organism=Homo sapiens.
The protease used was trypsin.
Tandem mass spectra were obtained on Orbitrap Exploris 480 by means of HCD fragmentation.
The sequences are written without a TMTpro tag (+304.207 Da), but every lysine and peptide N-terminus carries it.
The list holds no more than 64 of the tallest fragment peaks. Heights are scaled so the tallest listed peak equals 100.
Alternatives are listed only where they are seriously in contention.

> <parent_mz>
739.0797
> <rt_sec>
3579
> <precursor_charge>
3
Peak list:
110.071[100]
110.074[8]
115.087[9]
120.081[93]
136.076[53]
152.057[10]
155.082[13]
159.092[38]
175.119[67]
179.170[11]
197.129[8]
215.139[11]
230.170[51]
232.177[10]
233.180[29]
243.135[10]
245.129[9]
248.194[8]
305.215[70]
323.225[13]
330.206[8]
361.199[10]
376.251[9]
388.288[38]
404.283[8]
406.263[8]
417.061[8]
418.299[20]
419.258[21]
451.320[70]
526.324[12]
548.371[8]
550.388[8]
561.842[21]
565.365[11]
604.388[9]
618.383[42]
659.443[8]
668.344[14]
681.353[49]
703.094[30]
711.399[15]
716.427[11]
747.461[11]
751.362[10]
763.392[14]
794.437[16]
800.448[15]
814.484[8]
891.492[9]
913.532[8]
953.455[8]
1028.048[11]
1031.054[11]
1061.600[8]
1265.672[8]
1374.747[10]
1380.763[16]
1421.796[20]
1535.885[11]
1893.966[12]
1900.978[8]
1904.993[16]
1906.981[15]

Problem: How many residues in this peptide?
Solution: Peptide length = 13 residues.

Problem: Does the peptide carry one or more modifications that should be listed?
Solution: None to report.

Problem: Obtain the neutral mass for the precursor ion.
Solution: 2214.217 Da, from (m/z − 1.00728) × 3.

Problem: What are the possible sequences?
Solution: NFDIPKEMTGIWR
P(correct): 99%

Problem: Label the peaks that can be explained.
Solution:
120.081 imm F
305.215 intact tag
175.119 y1
681.353 b3
159.092 imm W
419.258 b1
1421.796 y9
794.437 b4
711.399 y9^2+
763.392 y6
361.199 y2
891.492 b5

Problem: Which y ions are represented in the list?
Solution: y1, y2, y6 and y9.